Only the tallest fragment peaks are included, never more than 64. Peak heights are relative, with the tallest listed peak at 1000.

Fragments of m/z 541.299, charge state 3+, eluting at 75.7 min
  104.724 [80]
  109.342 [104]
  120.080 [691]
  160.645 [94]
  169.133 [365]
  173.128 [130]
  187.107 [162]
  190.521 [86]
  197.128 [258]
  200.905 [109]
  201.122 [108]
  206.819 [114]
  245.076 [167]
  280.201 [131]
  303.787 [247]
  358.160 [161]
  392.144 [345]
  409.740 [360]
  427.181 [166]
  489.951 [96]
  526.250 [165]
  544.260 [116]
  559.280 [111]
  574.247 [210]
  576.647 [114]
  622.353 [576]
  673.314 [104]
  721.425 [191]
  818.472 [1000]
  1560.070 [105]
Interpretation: VSIDEFLPVFQSLK - good, 90%
Matched intensity: 73%; Neutral mass: 1620.875 Da
Peak annotations:
* 818.472 = y7
* 120.080 = imm. F
* 622.353 = y5
* 169.133 = int(PV-CO)
* 409.740 = y7(2+)
* 392.144 = int(DEF)
* 197.128 = int(PV)
* 721.425 = y6
* 245.076 = int(DE)
* 526.250 = b5-H2O
* 187.107 = b2
* 358.160 = int(IDE)
* 173.128 = int(SI-CO)
* 544.260 = b5
* 201.122 = int(SI)
* 673.314 = b6-H2O

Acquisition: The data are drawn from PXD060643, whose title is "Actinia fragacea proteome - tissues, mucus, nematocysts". The analysed material came from Actinia fragacea. Recorded for this sample: extract: SDT buffer protein extract, trypsin digest. Proteins were proteolysed with trypsin. Instrument: Q Exactive HF, HCD.